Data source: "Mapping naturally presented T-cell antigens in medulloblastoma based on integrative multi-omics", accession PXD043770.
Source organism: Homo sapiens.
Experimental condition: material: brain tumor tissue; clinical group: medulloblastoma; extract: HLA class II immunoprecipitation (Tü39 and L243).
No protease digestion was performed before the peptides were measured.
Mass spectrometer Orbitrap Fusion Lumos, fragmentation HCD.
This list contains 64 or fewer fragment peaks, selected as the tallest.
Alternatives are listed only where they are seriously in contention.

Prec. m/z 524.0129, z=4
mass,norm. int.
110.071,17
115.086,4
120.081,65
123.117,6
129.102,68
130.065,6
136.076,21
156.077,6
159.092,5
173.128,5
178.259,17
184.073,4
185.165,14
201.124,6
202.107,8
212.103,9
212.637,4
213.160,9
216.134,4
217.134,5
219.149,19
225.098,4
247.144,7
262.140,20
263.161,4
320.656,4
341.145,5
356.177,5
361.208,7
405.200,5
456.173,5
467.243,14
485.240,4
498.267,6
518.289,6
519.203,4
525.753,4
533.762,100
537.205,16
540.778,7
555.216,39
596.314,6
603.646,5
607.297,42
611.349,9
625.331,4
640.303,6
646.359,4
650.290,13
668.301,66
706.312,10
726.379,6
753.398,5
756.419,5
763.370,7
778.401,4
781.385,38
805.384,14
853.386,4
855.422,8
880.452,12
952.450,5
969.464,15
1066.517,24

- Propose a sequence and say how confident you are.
  DHGSTGILVFPNEDLHVKD
ID confidence: almost certain, 99%
Lower-ranked matches: -

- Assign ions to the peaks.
  y2 (262.140); y3 (361.208); y4 (498.267); y5 (611.349); y6 (726.379); y7 (855.422); y8 (969.464); y8++ (485.240); y9 (1066.517); y9++ (533.762); y9+++ (356.177); y10++ (607.297); y10+++ (405.200); b6 (555.216); b7 (668.301); b8 (781.385); b9 (880.452); b6-H2O (537.205); b7-H2O (650.290); b8-H2O (763.370); a2 (225.098); a7 (640.303); internal LV-CO (185.165); internal PN (212.103); internal LV (213.160); internal VF-CO (219.149); internal VF (247.144); internal PNE (341.145); internal PNED (456.173); internal PNEDLH (706.312); immonium H (110.071); immonium F (120.081)

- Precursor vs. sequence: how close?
  A theoretical m/z of 524.0129 puts the error at 0.0 ppm.